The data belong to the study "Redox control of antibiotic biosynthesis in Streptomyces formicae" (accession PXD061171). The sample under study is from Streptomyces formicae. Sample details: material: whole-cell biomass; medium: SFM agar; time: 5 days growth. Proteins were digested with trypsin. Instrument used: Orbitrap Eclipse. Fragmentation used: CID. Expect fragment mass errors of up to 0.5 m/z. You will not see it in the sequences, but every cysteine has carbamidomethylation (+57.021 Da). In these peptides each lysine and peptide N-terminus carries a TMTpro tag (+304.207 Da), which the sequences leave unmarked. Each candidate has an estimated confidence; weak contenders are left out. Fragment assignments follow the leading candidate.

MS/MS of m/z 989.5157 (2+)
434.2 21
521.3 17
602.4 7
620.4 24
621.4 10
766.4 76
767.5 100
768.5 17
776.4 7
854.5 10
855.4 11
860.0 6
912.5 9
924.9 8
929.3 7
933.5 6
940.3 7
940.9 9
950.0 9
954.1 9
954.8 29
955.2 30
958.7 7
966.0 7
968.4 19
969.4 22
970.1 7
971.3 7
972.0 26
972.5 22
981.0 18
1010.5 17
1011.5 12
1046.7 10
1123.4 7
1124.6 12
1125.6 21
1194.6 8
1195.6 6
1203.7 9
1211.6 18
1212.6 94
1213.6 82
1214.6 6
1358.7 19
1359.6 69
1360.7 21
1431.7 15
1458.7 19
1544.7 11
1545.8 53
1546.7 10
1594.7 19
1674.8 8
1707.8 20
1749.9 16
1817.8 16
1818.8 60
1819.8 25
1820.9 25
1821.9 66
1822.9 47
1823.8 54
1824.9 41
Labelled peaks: 434.2 b1, 521.3 b2, 620.4 b3, 621.4 b3 isotope, 766.4 y6, 767.5 b4, 768.5 b4 isotope, 854.5 b5, 968.4 y8, 1010.5 b7, 1011.5 b7 isotope, 1124.6 y10, 1211.6 y11, 1212.6 b9, 1213.6 b9 isotope, 1358.7 y12, 1359.6 b10, 1360.7 b10 isotope, 1544.7 y14
Peptide: ESVFSGVSDFAYLPR (99%)
PTMs: only the fixed ones; Molecular formula: C85[13C]7H137N19[15N]2O27; Calculated mass: 1977.0168 Da; Explained intensity: 44%; Bonds covered: 8 of 14; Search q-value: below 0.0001; Taxon: Streptomyces formicae; Neutral mass: 1977.017 Da; Order not fixed by the main ion series: G6-V7, S8-D9, A11-R15